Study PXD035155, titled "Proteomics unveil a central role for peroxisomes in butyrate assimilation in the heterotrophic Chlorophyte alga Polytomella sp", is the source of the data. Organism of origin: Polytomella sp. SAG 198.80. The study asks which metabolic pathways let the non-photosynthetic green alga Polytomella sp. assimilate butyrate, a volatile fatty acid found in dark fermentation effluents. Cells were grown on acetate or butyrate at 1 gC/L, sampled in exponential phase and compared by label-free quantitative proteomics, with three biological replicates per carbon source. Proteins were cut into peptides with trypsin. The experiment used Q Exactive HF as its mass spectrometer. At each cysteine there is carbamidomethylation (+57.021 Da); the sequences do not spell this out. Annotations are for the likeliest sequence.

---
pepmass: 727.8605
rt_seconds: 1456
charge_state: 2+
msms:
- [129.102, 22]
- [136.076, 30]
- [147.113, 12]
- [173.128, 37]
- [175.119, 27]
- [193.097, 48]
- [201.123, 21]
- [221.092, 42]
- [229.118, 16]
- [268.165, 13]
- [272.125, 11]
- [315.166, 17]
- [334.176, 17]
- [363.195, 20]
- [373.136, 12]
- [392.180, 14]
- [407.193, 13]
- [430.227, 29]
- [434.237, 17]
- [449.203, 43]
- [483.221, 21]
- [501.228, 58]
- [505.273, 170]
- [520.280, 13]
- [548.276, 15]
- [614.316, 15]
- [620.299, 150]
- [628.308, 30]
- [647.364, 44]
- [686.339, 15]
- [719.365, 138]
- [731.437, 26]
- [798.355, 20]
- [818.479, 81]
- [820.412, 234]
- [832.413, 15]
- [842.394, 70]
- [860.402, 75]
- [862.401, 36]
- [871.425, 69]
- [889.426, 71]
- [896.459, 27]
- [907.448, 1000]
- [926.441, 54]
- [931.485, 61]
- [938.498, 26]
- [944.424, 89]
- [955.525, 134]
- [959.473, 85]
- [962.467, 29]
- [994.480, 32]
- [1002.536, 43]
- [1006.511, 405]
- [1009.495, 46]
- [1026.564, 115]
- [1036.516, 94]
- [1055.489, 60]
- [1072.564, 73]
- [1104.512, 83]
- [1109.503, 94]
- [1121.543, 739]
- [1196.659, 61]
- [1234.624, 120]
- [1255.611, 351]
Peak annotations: 175.12 [y(1) +R] | 363.20 [y(3) +TS] | 434.24 [y(4) +A] | 505.27 [y(5) +A] | 620.30 [y(6) +D] | 719.37 [y(7) +V] | 820.41 [y(8) +T] | 907.45 [y(9) +S] | 1006.51 [y(10) +V] | 1121.54 [y(11) +D] | 1234.62 [y(12) +I] | 221.09 [b(2) +GY] | 334.18 [b(3) +I] | 449.20 [b(4) +D] | 548.28 [b(5) +V] | 889.43 [y(9)-H2O] | 1104.51 [y(11)-NH3] | 193.10 [a(2)] | 520.28 [a(5)] | 173.13 [internal TV-CO] | 201.12 [internal TV] | 229.12 [internal ID] | 392.18 [internal YID] | 136.08 [imm Y]
Ranked matches:
#1 GYIDVSTVDAATSR (prob. 99%)
Error: +1.1 ppm | Matched intensity: 61% | Bond coverage: 11 of 13 | Observed mass: 1453.706 Da | Order not shown by the fragments: G1-Y2, T12-S13